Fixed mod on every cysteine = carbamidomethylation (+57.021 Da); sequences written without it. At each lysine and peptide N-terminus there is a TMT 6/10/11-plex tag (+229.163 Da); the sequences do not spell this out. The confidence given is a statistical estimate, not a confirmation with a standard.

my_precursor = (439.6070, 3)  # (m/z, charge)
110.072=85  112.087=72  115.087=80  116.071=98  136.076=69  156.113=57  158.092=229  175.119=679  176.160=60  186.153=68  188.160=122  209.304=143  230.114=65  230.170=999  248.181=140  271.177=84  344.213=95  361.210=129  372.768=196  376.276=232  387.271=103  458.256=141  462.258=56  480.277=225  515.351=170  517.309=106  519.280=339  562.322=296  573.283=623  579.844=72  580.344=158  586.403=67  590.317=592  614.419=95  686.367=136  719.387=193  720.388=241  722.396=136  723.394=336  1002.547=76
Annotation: 376.28 (y1) | 372.77 (y4^2) | 344.21 (b1) | 458.26 (b2) | 573.28 (b3) | 686.37 (b4) | 515.35 (y2-NH3) | 614.42 (y3-NH3) | 112.09 (imm. R-NH3) | 230.17 (whole tag)
Putative IDs:
  NNDLVRK (0.99)
Modifications: only the fixed ones
Calculated monoisotopic mass: 1315.7978 Da
Explained intensity: 35%
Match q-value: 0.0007
Neutral mass: 1315.799 Da
Order not shown by the fragments: V5-R6

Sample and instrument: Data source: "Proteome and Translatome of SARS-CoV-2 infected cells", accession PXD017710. The biological material was derived from Homo sapiens. Human cells were infected with SARS-CoV-2 and their proteome and translatome were profiled at 2, 6, 10 and 24 hours after infection. Samples were multiplexed with TMT labelling, with a bridge channel of control sample, and the pooled multiplex was fractionated by high-pH reversed-phase chromatography. Experimental condition: run type: fraction series; material: cells; fraction: 5. enzyme=trypsin. Peptides were fragmented with HCD and the spectra were recorded on Q Exactive HF.